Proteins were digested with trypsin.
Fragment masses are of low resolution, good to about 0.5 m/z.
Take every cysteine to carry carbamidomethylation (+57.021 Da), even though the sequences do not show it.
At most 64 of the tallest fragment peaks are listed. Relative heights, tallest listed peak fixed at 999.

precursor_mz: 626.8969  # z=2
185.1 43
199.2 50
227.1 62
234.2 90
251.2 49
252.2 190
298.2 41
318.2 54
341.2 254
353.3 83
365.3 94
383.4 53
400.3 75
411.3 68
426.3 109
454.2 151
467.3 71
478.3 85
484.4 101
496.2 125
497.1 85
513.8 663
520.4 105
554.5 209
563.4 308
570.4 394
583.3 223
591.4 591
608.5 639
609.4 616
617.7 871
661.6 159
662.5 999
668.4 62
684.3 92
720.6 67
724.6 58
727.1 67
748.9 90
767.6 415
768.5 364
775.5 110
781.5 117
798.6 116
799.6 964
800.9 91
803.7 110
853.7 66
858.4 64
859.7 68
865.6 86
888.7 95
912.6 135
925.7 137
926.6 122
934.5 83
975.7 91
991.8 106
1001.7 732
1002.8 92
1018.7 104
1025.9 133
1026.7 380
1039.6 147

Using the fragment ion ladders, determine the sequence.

The uncharged mass of the precursor at m/z 626.8969 (2+) is 1251.779 Da.

From a start of water plus a proton (19.018), the y ions read from the C-terminal end:
y ion 252.2: +233.2 = an unassigned stretch
y ion 365.3: +113.1 = L/I
y ion 478.3: +113.0 = L/I
y ion 662.5: +184.2 = possibly A + L/I, or P + S (order not shown)
y ion 799.6: +137.1 = H
y ion 912.6: +113.0 = L/I
y ion 1026.7: +114.1 = N
Delta mass, final y ion to intact peptide (MH+): 226.1 = possibly E + P, or L/I + L/I (order not shown)

b series read N-terminus first; origin at a proton (1.007):
b2 227.1: +226.1 = possibly E + P, or L/I + L/I (order not shown)
b3 341.2: +114.1 = N
b5 591.4: +250.2 = possibly H + L/I, or S + Y (order not shown)
b7 775.5: +184.1 = possibly A + L/I, or P + S (order not shown)
b8 888.7: +113.2 = L/I
b9 1001.7: +113.0 = L/I
From the last b ion up to MH+ less water: 233.1 = an unassigned stretch

That gives <gap 226.1>NLH<gap 184.1>LL<gap 233.2>; these steps do not settle the rest. L is written for L/I.

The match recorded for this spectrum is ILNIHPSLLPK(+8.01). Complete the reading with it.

226.1 Da is IL, whose residues add up to 226.168.
184.1 Da is PS, whose residues add up to 184.085.
233.2 Da is PK(+8.01), whose residues add up to 233.162.
Calculated mass 1251.779 Da; observed 1251.779 Da.

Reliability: 0.99
Ion assignments: y2 +PK(+8.01) = 252.2, y3 +L = 365.3, y4 +L = 478.3, y6 +PS = 662.5, y7 +H = 799.6, y7++ = 400.3, y8 +I = 912.6, y9 +N = 1026.7, y9++ = 513.8, y10++ +L = 570.4, b2 +IL = 227.1, b3 +N = 341.2, b5 +IH = 591.4, b7 +PS = 775.5, b8 +L = 888.7, b9 +L = 1001.7, y2-H2O = 234.2, y7-H2O = 781.5, a2 = 199.2, a4 = 426.3, p-H2O++ = 617.7, b9 M+1 = 1002.8